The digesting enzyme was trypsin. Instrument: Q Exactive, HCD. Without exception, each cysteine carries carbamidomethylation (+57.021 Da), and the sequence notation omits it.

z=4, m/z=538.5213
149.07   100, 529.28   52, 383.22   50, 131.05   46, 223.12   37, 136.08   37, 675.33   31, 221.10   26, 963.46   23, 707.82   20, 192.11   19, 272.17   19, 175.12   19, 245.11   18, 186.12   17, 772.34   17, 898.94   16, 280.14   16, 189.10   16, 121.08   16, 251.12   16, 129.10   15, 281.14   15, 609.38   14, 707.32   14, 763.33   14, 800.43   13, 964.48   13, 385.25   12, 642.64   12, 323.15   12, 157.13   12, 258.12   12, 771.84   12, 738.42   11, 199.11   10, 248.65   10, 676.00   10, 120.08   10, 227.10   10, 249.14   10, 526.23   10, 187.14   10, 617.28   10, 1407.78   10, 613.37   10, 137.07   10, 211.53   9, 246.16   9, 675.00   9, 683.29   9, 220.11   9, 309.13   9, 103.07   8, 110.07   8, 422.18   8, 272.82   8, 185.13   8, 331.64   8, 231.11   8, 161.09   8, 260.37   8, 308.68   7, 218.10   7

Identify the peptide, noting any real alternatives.
KPEDFDRYQAYELIHAR, 0.99

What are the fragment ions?
175.12 = y1; 246.16 = y2; 383.22 = y3; 192.11 = y3(2+); 248.65 = y4(2+); 609.38 = y5; 738.42 = y6; 898.94 = y14(2+); 963.46 = y15(2+); 642.64 = y15(3+); 675.00 = y16(3+); 707.32 = b11(2+); 771.84 = b12(2+); 227.10 = b4-NH3(2+); 617.28 = b10-NH3(2+); 763.33 = b12-NH3(2+); 526.23 = YQAY internal; 110.07 = imm H; 120.08 = imm F; 136.08 = imm Y; 707.82 = b11(2+) isotope; 772.34 = b12(2+) isotope

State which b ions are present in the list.
b11 and b12.

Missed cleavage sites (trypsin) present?
1; cleavage was missed after R7.